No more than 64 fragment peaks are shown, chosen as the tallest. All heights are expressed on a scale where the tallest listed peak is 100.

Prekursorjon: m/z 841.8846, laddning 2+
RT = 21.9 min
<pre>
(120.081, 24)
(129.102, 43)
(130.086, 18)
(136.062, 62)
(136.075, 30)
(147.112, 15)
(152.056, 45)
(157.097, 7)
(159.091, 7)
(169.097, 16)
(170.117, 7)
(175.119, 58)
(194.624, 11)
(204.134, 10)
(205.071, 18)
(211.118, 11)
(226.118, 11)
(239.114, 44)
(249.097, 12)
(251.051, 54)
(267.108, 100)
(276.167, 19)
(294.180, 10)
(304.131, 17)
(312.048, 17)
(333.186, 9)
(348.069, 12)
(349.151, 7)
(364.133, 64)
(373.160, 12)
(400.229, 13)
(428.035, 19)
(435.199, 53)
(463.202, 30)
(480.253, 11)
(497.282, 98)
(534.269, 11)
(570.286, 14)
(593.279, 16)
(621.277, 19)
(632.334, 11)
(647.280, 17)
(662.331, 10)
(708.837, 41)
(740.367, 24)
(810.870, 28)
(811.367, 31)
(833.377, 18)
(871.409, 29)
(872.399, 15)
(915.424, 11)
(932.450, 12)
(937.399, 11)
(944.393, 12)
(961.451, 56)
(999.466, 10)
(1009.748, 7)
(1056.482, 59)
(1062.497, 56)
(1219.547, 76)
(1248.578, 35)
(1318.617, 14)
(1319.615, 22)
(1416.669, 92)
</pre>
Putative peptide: (fo)-THPAWTGGNAQLMDR
Estimated confidence: moderate
Measured neutral mass: 1681.755 Da
Assigned peaks: 175.12 = y1 | 534.27 = y4 | 662.33 = y5 | 961.45 = y9 | 1062.50 = y10 | 1248.58 = y11 | 1319.62 = y12 | 1416.67 = y13 | 708.84 = y13^2+ | 267.11 = b2 | 435.20 = b4 | 621.28 = b5 | 249.10 = b2-H2O | 239.11 = a2 | 593.28 = a5 | 833.38 = precursor-NH3^2+ | 159.09 = immonium W

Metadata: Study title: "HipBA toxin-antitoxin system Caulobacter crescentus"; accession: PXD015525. Source organism: Caulobacter vibrioides NA1000. Experimental condition: strain: NA1000; material: cells; genotype: wild type; time: exponential phase; medium: PYE; extract: SCX fraction, IMAC phosphopeptide enrichment. Peptides were produced with trypsin as the protease. MS2 spectra: HCD, acquired on Q Exactive.